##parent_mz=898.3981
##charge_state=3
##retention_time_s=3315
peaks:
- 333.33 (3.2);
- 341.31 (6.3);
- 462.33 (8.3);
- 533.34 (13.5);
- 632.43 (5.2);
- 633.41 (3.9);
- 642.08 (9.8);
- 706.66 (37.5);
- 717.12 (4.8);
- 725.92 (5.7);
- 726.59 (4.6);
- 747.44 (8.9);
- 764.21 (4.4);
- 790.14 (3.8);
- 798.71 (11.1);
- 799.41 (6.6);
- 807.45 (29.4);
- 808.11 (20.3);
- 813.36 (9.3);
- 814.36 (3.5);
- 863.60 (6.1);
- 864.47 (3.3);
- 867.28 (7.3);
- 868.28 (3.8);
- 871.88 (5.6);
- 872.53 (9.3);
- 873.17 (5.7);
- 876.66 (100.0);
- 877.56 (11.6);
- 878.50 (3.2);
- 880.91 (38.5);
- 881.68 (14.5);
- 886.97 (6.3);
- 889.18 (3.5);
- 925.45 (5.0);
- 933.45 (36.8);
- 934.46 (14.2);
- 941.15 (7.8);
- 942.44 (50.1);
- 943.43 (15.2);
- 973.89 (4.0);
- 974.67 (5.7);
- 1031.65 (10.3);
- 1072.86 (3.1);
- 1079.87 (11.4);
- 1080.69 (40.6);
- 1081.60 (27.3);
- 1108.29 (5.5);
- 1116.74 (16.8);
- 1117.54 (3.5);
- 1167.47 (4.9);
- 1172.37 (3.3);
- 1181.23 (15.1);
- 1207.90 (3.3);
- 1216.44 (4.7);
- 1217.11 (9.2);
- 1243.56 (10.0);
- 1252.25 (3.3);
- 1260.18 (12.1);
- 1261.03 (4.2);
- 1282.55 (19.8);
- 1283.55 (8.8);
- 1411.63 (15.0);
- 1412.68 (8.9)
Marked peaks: y3 = 333.33; y4 = 462.33; y5 = 533.34; y6 = 632.43; b11^2 = 642.08; y13^2 = 706.66; b13^2 = 725.92; y7 = 747.44; b14^2 = 807.45; b7 = 813.36; b7 M+1 = 814.36; b15-18^2 = 871.88; y16^2 = 876.66; b15^2 = 880.91; b8-17 = 925.45; y9 = 933.45; y9 M+1 = 934.46; y17^2 = 941.15; b8 = 942.44; b8 M+1 = 943.43; b17^2 = 973.89; b18^2 = 1031.65; y19^2 = 1079.87; y10 or b19^2 = 1080.69; b20^2 = 1116.74; b10 = 1167.47; b21^2 = 1181.23; y11 = 1243.56; b23^2 = 1260.18; b11 = 1282.55; b11 M+1 = 1283.55; y13 = 1411.63; y13 M+1 = 1412.68
Top candidate: NHNGINYEPQDPAYFGEDVAEASR
P(correct): 99%
Alternative assignments: none in contention
Modifications: none
Error: -2.4 ppm
Cleavages seen: 14 of 23
Precursor neutral mass: 2692.172 Da
Order not fixed by the main ion series: N1-I5, N6-Y7, P9-Q10, P12-A13, G16-E17, A22-S23

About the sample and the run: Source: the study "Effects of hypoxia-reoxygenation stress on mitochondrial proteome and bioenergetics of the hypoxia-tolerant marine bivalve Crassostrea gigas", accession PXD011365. The biological source of the sample is Magallana gigas. Experimental condition: material: gill mitochondria. Enzyme: trypsin. Fragmentation was done with CID. Low-resolution MS/MS; allow 0.5 m/z on fragment masses.